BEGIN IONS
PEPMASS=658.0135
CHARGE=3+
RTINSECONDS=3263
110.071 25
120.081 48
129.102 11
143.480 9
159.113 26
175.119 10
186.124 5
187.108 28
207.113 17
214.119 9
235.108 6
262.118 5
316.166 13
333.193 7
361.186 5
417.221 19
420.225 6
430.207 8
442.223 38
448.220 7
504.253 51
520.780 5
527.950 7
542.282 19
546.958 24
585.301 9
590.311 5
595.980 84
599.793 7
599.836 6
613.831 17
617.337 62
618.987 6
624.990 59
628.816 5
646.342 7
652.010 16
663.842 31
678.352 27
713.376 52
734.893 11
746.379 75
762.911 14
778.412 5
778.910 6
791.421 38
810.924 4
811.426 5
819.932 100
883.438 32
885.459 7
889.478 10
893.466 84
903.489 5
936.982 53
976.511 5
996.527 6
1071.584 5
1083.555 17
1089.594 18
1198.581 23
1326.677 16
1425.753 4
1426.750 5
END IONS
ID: VSFGGVVKDSLHELSGGQR (prob. 99%)
PTMs: none; Chemical formula: C85H138N26O28; Theoretical neutral mass: 1971.0174 Da; Matched intensity: 93%; Backbone bonds with an ion: 16 of 18; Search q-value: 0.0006; Observed mass: 1971.019 Da; Residues the ladder does not order: G16-Q18
Assigned peaks:
175.119,y_1 +R
417.221,y_4 +GGQ
504.253,y_5 +S
617.337,y_6 +L
746.379,y_7 +E
883.438,y_8 +H
442.223,y_8++
996.527,y_9 +L
1083.555,y_10 +S
542.282,y_10++
1198.581,y_11 +D
599.793,y_11++
1326.677,y_12 +K
663.842,y_12++
1425.753,y_13 +V
713.376,y_13++
762.911,y_14++ +V
791.421,y_15++ +G
819.932,y_16++ +G
546.958,y_16+++
893.466,y_17++ +F
595.980,y_17+++
936.982,y_18++ +S
624.990,y_18+++
187.108,b_2 +VS
448.220,b_5 +FGG
889.478,b_9
976.511,b_10 +S
1089.594,b_11 +L
613.831,b_12++ +H
678.352,b_13++ +E
734.893,b_14++ +L
778.412,b_15++ +S
810.924,y_16-H2O++
811.426,y_16-NH3++
316.166,b_3-H2O
430.207,b_5-H2O
1071.584,b_11-H2O
159.113,a_2
420.225,a_5
652.010,parent-H2O+++
207.113,internal SF-CO
214.119,internal GGV
235.108,internal SF
262.118,internal FGG
361.186,internal FGGV
110.071,immonium H
120.081,immonium F
778.910,b_15++ M+1
1426.750,y_13 M+1

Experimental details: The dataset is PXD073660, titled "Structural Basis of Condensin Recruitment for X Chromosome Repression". The sample derives from Caenorhabditis elegans. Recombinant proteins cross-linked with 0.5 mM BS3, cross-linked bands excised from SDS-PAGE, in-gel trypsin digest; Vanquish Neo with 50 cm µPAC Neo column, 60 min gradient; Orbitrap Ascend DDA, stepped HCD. Sample conditions: treatment: BS3 cross-linking; dose: 0.5 mM BS3; extract: in-gel trypsin digest of cross-linked bands. Proteolysis was carried out with trypsin. Data acquired on Orbitrap Ascend.